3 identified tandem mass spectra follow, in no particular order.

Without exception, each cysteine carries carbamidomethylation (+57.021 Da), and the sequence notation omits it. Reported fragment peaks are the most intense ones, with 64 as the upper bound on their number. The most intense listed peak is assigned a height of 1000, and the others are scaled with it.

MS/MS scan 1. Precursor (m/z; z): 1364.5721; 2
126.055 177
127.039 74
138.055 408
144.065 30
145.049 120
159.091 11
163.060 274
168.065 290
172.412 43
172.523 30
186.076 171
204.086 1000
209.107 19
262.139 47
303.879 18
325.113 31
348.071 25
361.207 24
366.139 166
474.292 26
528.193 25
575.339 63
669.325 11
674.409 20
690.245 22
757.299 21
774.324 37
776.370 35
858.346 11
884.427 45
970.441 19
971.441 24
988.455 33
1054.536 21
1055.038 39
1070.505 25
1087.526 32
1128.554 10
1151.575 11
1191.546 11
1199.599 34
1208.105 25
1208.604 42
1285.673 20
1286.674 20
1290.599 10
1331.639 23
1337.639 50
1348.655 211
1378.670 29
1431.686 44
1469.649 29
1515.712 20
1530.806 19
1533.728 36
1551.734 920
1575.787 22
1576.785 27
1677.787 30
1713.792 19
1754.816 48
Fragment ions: 262.139 = y2 +DK, 361.207 = y3 +V, 474.292 = y4 +L, 575.339 = y5 +T, 674.409 = y6 +V, 774.324 = b6, 988.455 = b8 +TL, 1087.526 = b9 +V, 757.299 = b6-NH3, 858.346 = b7-NH3, 970.441 = b8-H2O, 1070.505 = b9-NH3, 138.055 = oxonium HexNAc fragment, 144.065 = oxonium HexNAc fragment, 168.065 = oxonium HexNAc-2H2O, 186.076 = oxonium HexNAc-H2O, 204.086 = oxonium HexNAc, 366.139 = oxonium HexHexNAc, 528.193 = oxonium Hex2HexNAc, 776.370 = Y1(2+), 1348.655 = Y0, 1551.734 = Y1, 1754.816 = Y2, 159.091 = immonium W, 971.441 = b8-H2O 13C
Proposed sequence: VDWCN[+1378.4757]VTLVDK selected as M+1 (fairly high, 90%)
Explained intensity: 71% | Source protein: Alpha-sarcoglycan (SGCA, Q16586) | Species: Homo sapiens

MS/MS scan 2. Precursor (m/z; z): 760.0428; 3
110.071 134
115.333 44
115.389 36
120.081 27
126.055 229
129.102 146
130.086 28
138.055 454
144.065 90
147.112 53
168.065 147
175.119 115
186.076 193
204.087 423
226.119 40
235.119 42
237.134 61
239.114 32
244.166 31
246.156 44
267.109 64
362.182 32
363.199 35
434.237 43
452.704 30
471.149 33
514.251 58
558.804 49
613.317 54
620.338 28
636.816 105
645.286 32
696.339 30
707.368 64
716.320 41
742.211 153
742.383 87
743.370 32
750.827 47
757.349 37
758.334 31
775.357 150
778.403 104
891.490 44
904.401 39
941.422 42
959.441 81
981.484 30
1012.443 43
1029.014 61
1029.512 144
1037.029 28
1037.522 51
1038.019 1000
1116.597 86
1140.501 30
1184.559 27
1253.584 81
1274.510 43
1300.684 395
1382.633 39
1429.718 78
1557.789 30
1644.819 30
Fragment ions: 175.119 = y1 +R, 363.199 = y3 +ST, 434.237 = y4 +A, 620.338 = y6 +SV, 707.368 = y7 +S, 778.403 = y8 +A, 891.490 = y9 +L, 1116.597 = y11 +PQ, 558.804 = y11(2+), 1300.684 = y13 +PS, 1429.718 = y14 +E, 1557.789 = y15 +Q, 1644.819 = y16 +S, 775.357 = b7, 959.441 = b9 +PS, 1184.559 = b11 +PQ, 757.349 = b7-H2O, 758.334 = b7-NH3, 941.422 = b9-H2O, 138.055 = oxonium HexNAc fragment, 144.065 = oxonium HexNAc fragment, 168.065 = oxonium HexNAc-2H2O, 186.076 = oxonium HexNAc-H2O, 204.087 = oxonium HexNAc, 1038.019 = Y0(2+), 226.119 = int. PQ
Proposed sequence: KTSNSQEPSPQLASSVASTR, carrying O-linked sugar of composition HexNAc1 (+203.079 Da) at an undetermined site (fairly high, 90%)

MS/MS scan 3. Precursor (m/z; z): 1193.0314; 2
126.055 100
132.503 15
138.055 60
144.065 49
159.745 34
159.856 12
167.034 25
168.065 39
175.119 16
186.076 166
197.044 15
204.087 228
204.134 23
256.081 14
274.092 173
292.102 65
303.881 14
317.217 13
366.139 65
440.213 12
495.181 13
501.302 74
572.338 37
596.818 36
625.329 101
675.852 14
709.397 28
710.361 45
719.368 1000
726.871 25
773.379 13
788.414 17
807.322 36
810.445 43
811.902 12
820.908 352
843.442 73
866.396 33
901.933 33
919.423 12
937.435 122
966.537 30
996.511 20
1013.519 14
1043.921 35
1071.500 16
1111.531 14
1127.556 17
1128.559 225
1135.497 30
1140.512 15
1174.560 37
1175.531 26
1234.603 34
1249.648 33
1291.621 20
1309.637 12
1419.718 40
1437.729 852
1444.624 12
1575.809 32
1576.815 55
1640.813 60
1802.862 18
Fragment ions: 204.134 = y2 +GK, 317.217 = y3 +L, 501.302 = y5 +PS, 572.338 = y6 +A, 709.397 = y7 +H, 810.445 = y8 +T, 966.537 = y10 +GV, 596.818 = y12(2+) +PE, 1249.648 = y13 +G, 625.329 = y13(2+), 675.852 = y14(2+) +T, 866.396 = b9, 937.435 = b10 +A, 1234.603 = b13 +PSL, 1291.621 = b14 +G, 919.423 = b10-H2O, 138.055 = oxonium HexNAc fragment, 144.065 = oxonium HexNAc fragment, 168.065 = oxonium HexNAc-2H2O, 186.076 = oxonium HexNAc-H2O, 204.087 = oxonium HexNAc, 274.092 = oxonium NeuAc-H2O, 292.102 = oxonium NeuAc, 366.139 = oxonium HexHexNAc, 719.368 = Y0(2+), 820.908 = Y1(2+), 1437.729 = Y0, 1640.813 = Y1
Proposed sequence: STGPEGVTHAPSLGK plus O-linked sugar of composition HexNAc1Hex1NeuAc2 (+947.323 Da), site not determined (fairly high, 90%)

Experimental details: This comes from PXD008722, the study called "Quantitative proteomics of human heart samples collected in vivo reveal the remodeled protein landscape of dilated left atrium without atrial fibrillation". In terms of species, the sample is from Homo sapiens. Deep label-free proteomics of cardiac biopsies taken during mitral valve surgery from patients with mitral valve regurgitation and dilated left atrium but no atrial fibrillation, comparing right atrium, left atrium and left ventricle. These runs cover only right atrial biopsies from three individuals, each pre-fractionated into 12 high-pH fractions. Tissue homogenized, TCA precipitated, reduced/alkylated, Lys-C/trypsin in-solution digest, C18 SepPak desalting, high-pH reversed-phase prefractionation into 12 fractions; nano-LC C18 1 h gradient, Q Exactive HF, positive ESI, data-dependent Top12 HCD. The sample: material: right atrium biopsy; clinical group: mitral valve regurgitation; fraction: 10. Protease for the digest: trypsin. Fragmentation by HCD.